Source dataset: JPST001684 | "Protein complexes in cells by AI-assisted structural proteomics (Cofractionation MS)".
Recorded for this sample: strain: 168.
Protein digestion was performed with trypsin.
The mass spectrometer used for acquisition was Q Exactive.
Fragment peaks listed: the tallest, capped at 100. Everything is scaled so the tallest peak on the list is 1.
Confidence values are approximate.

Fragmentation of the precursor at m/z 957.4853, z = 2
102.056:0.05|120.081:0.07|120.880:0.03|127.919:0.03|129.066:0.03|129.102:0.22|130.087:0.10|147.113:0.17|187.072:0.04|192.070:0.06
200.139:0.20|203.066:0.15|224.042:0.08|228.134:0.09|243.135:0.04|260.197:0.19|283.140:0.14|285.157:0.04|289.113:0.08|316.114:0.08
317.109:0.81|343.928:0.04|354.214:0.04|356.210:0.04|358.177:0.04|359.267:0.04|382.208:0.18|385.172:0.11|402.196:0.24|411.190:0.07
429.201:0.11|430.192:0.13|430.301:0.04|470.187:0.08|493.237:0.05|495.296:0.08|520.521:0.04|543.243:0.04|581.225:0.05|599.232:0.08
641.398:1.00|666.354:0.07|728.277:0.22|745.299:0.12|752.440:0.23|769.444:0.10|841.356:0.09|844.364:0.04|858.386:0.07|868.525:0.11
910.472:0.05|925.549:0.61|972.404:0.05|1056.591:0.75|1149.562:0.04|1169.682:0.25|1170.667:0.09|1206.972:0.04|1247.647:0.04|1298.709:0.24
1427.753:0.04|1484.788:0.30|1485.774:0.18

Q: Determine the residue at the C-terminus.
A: Lysine, written K.

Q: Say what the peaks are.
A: 102.056: Imm-E | 129.102: y1-18 | 130.087: y1-17 | 147.113: y1 | 187.072: int GE | 200.139: int NI-28 | 203.066: b2 | 228.134: int NI | 243.135: int EI | 260.197: y2 | 283.140: int PNA | 285.157: int NIG | 289.113: a3 | 316.114: int GEE | 317.109: b3 | 359.267: y3 | 382.208: int GVQP | 402.196: a4 | 429.201: int IGEE | 430.192: b4 | 430.301: y4 | 470.187: b5-17 | 495.296: int PNAVL | 599.232: b6-17 | 641.398: y6 | 728.277: b7-17 | 745.299: b7 | 752.440: y7-17 | 769.444: y7 | 841.356: b8-17 | 858.386: b8 | 868.525: y8 | 925.549: y9 | 972.404: b9-17 | 1056.591: y10 | 1169.682: y11 | 1298.709: y12 | 1427.753: y13 | 1484.788: y14

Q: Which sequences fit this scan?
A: SDNIGEEIMGVQPNAVLK, 0.99

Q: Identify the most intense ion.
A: m/z 641.398 is identified as y6, representing the last 6 residues (PNAVLK), charge 1+.

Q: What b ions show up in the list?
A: b2, b3, b4, b7 and b8.

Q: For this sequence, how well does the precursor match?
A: -0.2 ppm, based on a calculated m/z of 957.4855.